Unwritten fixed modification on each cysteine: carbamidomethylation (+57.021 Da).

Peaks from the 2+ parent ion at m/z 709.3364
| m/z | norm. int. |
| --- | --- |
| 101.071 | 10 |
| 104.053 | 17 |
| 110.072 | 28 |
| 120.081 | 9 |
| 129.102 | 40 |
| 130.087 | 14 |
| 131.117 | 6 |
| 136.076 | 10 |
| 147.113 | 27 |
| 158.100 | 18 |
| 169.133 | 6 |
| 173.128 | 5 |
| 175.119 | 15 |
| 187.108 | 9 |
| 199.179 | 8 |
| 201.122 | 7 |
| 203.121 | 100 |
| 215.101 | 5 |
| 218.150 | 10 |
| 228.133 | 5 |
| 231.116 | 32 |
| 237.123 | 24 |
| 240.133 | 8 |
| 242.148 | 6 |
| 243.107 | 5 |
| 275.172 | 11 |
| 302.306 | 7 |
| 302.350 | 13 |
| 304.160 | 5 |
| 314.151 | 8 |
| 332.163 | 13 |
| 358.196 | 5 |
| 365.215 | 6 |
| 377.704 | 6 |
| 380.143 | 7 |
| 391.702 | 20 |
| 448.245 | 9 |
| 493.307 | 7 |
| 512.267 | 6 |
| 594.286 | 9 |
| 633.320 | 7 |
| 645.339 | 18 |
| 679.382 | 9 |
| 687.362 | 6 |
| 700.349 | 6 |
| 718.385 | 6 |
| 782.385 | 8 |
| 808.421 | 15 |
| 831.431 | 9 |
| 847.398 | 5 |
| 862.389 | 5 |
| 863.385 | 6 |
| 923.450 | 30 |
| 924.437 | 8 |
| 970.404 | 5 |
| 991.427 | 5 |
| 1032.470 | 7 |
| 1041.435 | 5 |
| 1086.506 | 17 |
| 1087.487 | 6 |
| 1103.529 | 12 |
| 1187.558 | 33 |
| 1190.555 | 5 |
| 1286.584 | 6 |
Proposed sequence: MVTYDEGEKFAK
Assignment confidence: 99%
Could also be: none in contention
Error: -0.9 ppm
Bonds covered: 9 of 11
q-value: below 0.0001
Order taken from the database: M1-V2, G7-E8
Peak identities: 104.053 -> imm. M, 120.081 -> imm. F, 129.102 -> y1-H2O, 130.087 -> y1-NH3, 136.076 -> imm. Y, 147.113 -> y1, 201.122 -> y2-NH3, 203.121 -> a2, 218.150 -> y2, 231.116 -> b2, 314.151 -> b3-H2O, 332.163 -> b3, 365.215 -> y3, 380.143 -> int TYD, 493.307 -> y4, 594.286 -> y10++, 679.382 -> y6, 808.421 -> y7, 923.450 -> y8, 1086.506 -> y9, 1187.558 -> y10

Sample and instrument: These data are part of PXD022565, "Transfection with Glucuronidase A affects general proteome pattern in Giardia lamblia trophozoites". Source organism: Giardia duodenalis assemblage B. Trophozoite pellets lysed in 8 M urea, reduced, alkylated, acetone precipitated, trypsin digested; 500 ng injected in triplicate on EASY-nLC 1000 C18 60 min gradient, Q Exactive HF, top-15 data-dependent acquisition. The peptides result from digestion with trypsin. Peptides were fragmented with HCD and the spectra were recorded on Q Exactive HF.